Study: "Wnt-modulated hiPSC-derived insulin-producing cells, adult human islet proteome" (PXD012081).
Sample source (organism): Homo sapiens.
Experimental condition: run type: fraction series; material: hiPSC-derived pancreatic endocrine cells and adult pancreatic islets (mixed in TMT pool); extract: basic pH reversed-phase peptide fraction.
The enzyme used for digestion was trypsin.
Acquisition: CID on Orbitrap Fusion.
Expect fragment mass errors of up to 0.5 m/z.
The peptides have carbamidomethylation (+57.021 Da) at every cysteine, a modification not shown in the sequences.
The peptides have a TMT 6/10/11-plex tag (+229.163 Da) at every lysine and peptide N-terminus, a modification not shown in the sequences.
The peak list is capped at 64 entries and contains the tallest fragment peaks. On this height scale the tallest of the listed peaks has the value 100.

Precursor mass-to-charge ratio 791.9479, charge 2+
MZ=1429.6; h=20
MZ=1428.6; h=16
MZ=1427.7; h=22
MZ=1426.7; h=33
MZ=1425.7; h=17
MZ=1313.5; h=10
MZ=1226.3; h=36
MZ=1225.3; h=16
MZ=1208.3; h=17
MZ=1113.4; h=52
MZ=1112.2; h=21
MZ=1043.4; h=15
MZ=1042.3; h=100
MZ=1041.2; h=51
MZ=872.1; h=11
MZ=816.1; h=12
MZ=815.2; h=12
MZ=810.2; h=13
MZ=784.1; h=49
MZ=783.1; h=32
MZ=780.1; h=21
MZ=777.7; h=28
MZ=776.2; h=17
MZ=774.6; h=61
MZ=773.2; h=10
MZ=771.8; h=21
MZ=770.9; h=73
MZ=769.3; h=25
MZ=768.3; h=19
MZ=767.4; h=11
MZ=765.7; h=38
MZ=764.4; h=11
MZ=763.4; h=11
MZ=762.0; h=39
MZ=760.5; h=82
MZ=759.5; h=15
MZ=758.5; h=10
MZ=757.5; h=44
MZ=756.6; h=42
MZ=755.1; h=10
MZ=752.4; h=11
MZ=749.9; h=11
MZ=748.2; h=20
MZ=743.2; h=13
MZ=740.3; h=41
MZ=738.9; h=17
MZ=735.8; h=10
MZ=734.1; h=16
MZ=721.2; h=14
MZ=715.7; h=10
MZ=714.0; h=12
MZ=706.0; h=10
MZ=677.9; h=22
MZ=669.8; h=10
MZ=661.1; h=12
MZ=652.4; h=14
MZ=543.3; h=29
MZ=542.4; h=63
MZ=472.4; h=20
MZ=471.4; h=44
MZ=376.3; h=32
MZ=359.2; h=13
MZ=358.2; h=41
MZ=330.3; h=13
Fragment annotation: 330.3 (a1) | 358.2 (b1) | 376.3 (y1) | 471.4 (b2) | 542.4 (b3) | 543.3 (b3 M+1) | 652.4 (y3) | 768.3 (b5) | 783.1 (prec-H2O^2)
Likeliest peptide: QIAPEYFEK (confidence 99%)
Modifications: only the fixed ones
Molecular formula: C69[13C]8H117N13[15N]2O20
Bond coverage: 6 of 8
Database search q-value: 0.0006
Protein: Protein DENND6A (DENND6A, Q8IWF6)
Residues: 191-199